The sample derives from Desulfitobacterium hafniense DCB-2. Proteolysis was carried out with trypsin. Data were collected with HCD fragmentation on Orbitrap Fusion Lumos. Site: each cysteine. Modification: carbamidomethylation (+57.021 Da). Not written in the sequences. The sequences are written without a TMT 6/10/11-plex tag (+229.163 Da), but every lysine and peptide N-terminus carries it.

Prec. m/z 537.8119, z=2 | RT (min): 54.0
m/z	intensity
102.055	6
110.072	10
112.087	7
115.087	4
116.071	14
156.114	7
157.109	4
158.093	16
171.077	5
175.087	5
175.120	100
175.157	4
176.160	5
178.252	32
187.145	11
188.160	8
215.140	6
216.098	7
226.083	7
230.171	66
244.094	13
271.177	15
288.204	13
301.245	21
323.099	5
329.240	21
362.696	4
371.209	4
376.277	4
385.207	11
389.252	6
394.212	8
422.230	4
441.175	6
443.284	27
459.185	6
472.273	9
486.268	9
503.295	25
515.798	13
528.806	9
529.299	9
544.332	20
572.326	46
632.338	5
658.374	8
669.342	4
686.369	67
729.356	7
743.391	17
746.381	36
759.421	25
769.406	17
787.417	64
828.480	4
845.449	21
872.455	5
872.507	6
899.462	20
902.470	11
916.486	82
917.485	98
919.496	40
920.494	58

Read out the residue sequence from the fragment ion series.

Precursor neutral mass is 1073.609 Da (m/z 537.8119, charge state 2+).

Stepping through the y ions from the C-terminus, beginning from water plus a proton (19.018):
y1 175.120: +156.102 = R
y2 288.204: +113.084 = L/I
y3 389.252: +101.048 = T
y4 503.295: +114.043 = N
y5 632.338: +129.043 = E
y6 746.381: +114.043 = N
The gap from the last y ion to the whole peptide (MH+) is 328.24, which corresponds to V with the terminal +229.16

b ions read from the N-terminal end; the starting point is a proton (1.007):
b1 329.240: +328.233 = V with the terminal +229.16
b2 443.284: +114.044 = N
b3 572.326: +129.042 = E
b4 686.369: +114.043 = N
b5 787.417: +101.048 = T
(MH+ - H2O) less the final b ion: 269.19 = a gap that fits L/I + R (order open)

It matches VNENTIR, which is 1073.603 Da by calculation. These steps cannot tell L from I.

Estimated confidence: very strong, 99%
Ion assignments: immonium E at 102.06, immonium R-NH3 at 112.09, y1-H2O at 157.11, y1-NH3 at 158.09, y1 at 175.12, internal TI-CO at 187.15, internal TI at 215.14, internal NT at 216.10, internal NE-H2O at 226.08, intact tag at 230.17, internal NE at 244.09, y2-NH3 at 271.18, y2 at 288.20, a1 at 301.25, b1 at 329.24, y3 at 389.25, b2 at 443.28, internal NENT at 459.19, y4-NH3 at 486.27, y4 at 503.30, parent-H2O^2 at 528.81, parent-NH3^2 at 529.30, a3 at 544.33, b3 at 572.33, y5 at 632.34, a4 at 658.37, b4-NH3 at 669.34, b4 at 686.37, y6-NH3 at 729.36, y6 at 746.38, a5 at 759.42, b5-H2O at 769.41, b5 at 787.42